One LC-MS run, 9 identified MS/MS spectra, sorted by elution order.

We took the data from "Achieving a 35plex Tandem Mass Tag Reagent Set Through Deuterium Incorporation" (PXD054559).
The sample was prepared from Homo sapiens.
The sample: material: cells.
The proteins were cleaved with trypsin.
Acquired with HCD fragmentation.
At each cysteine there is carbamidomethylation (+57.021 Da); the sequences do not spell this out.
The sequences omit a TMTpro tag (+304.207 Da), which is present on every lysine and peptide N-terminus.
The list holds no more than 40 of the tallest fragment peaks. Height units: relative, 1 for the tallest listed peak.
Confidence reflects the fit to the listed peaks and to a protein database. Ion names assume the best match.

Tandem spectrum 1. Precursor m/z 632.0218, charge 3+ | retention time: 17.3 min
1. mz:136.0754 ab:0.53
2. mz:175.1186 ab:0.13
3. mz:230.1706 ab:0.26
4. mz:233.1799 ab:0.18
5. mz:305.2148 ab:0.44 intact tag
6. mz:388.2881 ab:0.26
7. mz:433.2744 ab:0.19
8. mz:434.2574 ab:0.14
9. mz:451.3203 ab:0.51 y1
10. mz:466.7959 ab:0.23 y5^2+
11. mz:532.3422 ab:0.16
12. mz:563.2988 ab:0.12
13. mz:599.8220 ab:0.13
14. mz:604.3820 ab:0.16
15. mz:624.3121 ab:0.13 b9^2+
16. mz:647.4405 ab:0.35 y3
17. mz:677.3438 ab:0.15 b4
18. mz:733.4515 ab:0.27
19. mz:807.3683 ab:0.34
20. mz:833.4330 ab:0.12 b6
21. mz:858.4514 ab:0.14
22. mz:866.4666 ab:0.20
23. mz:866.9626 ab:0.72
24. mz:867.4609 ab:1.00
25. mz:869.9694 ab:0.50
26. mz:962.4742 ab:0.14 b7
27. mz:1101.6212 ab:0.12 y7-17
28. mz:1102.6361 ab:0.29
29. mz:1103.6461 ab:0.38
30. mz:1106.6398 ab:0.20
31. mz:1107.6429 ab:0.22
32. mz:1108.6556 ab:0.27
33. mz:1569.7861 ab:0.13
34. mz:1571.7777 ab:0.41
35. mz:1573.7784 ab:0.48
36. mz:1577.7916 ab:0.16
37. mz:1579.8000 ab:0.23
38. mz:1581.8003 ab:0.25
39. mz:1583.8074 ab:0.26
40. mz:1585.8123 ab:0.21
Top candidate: GEEGVGEERPVK - 90%
PTMs: only the fixed ones; Calculated mass: 1893.0453 Da; Backbone bonds with an ion: 5 of 11; Measured neutral mass: 1893.044 Da; Order taken from the database: G1-G4, V5-G6, E8-R9, P10-V11

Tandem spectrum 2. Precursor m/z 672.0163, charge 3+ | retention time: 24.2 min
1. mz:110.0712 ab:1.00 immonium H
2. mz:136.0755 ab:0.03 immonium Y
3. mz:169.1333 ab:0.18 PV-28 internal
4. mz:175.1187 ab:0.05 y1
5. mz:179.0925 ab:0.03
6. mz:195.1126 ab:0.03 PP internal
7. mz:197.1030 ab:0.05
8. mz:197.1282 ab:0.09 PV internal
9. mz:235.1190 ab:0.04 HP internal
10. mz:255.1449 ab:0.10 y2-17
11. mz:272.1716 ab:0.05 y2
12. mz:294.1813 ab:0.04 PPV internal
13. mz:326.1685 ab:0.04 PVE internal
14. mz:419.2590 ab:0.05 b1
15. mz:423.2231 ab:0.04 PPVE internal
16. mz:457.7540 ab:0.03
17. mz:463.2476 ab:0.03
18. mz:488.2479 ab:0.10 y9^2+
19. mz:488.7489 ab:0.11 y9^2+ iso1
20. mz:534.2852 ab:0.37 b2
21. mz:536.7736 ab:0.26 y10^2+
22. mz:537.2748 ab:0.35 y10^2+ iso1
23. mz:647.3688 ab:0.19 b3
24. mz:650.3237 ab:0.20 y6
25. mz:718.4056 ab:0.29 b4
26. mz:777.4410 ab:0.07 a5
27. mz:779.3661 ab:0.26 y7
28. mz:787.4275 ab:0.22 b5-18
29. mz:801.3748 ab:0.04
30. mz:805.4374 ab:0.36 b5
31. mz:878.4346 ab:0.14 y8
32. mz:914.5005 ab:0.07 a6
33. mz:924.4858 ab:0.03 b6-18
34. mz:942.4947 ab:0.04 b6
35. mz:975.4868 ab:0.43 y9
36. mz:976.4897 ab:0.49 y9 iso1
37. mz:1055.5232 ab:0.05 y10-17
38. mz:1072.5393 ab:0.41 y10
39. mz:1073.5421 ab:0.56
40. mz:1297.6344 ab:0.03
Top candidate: NDIASHPPVEGSYAPR - 99%
PTMs: only the fixed ones; Calculated mass: 2013.0240 Da; Backbone bonds with an ion: 12 of 15; Measured neutral mass: 2013.027 Da; Order taken from the database: G11-A14

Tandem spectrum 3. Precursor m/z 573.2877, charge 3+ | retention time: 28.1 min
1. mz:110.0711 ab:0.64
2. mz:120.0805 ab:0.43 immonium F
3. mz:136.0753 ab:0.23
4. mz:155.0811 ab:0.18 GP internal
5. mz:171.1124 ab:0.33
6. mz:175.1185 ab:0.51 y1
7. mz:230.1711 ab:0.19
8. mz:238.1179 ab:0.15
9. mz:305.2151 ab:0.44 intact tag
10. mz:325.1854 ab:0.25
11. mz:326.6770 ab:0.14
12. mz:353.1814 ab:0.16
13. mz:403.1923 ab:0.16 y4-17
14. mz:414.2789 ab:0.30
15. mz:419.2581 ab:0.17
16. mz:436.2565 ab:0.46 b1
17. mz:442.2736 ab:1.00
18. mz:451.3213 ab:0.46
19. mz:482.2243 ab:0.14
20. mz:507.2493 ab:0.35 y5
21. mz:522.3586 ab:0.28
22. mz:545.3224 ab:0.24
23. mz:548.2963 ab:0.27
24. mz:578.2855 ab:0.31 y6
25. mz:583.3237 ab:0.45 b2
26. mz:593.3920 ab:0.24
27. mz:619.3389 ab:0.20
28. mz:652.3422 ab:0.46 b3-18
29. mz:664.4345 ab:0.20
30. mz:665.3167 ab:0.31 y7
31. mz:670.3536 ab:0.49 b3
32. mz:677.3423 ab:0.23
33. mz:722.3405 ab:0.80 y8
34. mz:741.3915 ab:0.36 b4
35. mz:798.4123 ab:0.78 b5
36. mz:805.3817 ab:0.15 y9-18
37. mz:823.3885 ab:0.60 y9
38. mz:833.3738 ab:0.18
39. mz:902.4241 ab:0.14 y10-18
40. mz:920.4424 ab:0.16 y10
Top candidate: MFSAGPTGSASSSAR - 99%
PTMs: only the fixed ones; Calculated mass: 1716.8426 Da; Backbone bonds with an ion: 11 of 14; Measured neutral mass: 1716.841 Da; Order taken from the database: S11-A14

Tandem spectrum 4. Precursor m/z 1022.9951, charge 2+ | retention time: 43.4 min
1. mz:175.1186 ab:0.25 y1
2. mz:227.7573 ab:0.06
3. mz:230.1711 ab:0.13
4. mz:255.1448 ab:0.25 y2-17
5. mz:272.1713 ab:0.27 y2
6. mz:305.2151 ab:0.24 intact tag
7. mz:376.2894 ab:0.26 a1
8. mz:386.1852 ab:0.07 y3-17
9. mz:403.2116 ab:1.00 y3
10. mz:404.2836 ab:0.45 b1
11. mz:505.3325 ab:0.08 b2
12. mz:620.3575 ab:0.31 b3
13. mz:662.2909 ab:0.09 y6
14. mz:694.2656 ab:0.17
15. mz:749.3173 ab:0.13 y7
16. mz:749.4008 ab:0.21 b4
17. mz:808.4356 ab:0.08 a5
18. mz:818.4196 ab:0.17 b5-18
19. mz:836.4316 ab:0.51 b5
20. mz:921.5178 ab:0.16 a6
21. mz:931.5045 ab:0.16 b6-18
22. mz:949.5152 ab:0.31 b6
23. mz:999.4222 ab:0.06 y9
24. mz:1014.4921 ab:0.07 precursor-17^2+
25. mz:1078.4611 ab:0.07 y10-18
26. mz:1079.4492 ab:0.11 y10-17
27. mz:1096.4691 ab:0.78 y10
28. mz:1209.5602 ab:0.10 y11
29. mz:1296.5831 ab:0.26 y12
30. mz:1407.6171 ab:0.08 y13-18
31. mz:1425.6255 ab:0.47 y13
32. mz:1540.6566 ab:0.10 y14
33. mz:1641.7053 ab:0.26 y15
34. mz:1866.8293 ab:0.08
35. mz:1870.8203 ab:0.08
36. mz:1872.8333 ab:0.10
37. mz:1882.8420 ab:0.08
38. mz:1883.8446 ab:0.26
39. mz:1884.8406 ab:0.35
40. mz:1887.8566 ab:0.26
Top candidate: VTDESIPSYSGSDMPR - 99%
PTMs: only the fixed ones; Calculated mass: 2043.9744 Da; Backbone bonds with an ion: 12 of 15; Measured neutral mass: 2043.976 Da; Order taken from the database: S8-Y9, G11-D13

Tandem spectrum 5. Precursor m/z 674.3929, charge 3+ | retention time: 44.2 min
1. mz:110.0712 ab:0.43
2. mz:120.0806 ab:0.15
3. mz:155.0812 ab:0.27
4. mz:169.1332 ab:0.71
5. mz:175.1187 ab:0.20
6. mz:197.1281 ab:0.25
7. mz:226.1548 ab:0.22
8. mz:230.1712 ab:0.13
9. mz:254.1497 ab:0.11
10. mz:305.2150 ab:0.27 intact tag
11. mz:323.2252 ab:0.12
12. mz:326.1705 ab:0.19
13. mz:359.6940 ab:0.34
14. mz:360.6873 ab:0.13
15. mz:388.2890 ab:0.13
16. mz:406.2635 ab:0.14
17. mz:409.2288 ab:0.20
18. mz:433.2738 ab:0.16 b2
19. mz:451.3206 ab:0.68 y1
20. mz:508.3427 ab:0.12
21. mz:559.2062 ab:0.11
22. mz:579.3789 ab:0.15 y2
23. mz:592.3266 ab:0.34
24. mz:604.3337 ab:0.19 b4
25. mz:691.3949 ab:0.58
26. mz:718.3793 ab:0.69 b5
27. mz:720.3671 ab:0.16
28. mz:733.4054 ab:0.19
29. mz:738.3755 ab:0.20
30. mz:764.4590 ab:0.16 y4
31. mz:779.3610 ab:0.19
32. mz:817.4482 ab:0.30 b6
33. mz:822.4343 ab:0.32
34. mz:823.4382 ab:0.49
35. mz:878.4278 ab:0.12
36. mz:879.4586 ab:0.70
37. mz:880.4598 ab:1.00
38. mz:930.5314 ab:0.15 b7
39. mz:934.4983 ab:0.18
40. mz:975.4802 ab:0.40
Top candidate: GAGNNVLVIDGQQK - 99%
PTMs: only the fixed ones; Calculated mass: 2020.1562 Da; Backbone bonds with an ion: 8 of 13; Measured neutral mass: 2020.157 Da; Order taken from the database: G1-A2, G3-N4, V8-D10, G11-Q12

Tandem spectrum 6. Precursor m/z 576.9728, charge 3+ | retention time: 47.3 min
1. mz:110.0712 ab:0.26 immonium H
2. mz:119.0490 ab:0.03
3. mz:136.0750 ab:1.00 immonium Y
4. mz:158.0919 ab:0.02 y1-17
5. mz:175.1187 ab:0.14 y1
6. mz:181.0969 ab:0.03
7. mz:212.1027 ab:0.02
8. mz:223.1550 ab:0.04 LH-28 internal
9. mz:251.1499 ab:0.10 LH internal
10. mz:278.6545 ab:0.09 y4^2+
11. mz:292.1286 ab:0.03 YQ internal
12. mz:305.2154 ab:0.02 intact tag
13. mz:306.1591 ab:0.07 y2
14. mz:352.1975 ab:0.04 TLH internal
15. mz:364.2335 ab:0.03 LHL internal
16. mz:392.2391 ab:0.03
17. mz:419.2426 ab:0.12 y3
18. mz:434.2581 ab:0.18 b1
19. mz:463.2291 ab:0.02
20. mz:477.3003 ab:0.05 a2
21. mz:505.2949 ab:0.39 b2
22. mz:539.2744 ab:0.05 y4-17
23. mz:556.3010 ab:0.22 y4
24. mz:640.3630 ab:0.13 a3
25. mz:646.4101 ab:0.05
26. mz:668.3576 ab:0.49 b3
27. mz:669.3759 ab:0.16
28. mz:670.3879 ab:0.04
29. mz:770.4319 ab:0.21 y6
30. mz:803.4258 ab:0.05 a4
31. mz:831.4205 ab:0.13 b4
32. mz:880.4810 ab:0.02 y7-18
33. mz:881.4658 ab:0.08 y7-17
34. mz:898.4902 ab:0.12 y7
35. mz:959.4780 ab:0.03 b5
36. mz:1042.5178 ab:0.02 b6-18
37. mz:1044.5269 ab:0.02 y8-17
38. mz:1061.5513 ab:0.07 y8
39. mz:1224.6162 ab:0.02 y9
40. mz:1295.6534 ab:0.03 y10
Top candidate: EAYYQTLHLMR - 99%
PTMs: only the fixed ones; Calculated mass: 1727.8990 Da; Backbone bonds with an ion: 9 of 10; Measured neutral mass: 1727.897 Da; Order taken from the database: T6-L7

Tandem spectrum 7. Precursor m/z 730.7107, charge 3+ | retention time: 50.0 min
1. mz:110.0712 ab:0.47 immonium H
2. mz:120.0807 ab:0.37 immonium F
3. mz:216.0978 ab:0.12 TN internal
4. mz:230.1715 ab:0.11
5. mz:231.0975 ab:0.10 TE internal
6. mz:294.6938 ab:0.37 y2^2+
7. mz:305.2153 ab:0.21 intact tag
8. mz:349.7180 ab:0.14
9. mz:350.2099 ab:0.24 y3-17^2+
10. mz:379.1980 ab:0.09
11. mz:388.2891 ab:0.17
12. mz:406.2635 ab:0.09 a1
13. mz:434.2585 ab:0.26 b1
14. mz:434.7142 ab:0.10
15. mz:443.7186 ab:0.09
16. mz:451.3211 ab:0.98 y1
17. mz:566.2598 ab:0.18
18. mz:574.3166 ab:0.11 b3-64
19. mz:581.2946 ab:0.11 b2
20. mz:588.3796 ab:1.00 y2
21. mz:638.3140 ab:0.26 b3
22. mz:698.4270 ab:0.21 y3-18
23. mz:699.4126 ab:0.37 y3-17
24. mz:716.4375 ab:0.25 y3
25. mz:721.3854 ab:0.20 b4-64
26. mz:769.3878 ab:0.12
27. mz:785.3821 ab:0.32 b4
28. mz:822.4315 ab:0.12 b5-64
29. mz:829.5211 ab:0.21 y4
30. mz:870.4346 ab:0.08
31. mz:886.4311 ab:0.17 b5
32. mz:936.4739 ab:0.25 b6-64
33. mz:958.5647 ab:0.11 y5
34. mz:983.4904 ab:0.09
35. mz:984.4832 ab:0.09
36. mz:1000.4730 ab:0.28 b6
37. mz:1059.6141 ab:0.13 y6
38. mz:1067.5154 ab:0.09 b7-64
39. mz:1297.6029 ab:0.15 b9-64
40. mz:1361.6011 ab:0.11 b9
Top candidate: EM[Oxidation]GFTNMTEIQHK - 99%
PTMs: oxidation on M2; Calculated mass: 2189.1106 Da; Backbone bonds with an ion: 12 of 12; Measured neutral mass: 2189.110 Da; Order taken from the database: none

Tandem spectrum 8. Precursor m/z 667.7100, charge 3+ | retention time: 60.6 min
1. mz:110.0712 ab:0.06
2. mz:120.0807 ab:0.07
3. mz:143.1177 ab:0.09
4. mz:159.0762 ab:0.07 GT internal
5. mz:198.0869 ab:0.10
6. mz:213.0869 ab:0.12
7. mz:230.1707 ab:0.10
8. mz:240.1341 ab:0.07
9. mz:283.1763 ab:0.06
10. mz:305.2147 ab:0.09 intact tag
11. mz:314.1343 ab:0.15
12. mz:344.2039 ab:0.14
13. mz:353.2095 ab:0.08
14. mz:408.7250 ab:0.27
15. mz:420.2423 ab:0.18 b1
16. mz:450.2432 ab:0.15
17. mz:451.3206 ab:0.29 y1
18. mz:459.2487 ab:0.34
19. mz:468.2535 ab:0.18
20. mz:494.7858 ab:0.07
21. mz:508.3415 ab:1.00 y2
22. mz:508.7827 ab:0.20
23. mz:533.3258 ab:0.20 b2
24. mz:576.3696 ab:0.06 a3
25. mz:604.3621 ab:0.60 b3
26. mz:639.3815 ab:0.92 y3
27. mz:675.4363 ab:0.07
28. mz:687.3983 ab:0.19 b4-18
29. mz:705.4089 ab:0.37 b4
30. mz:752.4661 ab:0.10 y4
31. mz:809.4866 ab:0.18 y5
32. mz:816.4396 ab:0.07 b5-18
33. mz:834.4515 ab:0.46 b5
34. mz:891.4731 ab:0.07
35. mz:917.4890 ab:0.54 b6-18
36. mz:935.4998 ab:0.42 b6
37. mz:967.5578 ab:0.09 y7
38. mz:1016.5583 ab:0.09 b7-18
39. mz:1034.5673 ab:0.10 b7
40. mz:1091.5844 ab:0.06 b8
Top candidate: DIATETVGTGIMGK - 99%
PTMs: only the fixed ones; Calculated mass: 2000.1109 Da; Backbone bonds with an ion: 13 of 13; Measured neutral mass: 2000.108 Da; Order taken from the database: none

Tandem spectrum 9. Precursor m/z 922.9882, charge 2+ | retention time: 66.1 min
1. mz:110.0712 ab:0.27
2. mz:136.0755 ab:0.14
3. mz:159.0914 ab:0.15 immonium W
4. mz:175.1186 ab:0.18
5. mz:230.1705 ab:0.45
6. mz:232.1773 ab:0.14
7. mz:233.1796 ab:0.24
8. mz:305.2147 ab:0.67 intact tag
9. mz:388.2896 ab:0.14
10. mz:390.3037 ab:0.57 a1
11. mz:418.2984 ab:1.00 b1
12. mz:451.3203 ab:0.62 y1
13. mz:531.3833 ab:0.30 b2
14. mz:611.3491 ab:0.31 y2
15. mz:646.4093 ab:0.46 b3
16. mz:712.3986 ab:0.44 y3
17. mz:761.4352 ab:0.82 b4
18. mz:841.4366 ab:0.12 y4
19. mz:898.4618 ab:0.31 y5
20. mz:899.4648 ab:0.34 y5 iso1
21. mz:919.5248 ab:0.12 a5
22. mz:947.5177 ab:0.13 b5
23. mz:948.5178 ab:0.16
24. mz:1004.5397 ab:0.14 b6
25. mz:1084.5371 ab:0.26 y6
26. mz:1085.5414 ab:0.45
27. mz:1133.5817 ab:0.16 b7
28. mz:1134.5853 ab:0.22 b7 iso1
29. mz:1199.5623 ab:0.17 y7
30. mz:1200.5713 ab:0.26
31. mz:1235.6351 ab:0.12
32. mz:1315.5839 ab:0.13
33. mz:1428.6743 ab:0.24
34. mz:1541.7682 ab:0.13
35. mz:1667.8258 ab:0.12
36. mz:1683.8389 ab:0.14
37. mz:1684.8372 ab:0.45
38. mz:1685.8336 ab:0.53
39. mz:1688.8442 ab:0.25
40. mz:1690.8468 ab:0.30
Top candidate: ILDDWGETCK - 99%
PTMs: only the fixed ones; Calculated mass: 1843.9635 Da; Backbone bonds with an ion: 9 of 9; Measured neutral mass: 1843.962 Da; Order taken from the database: none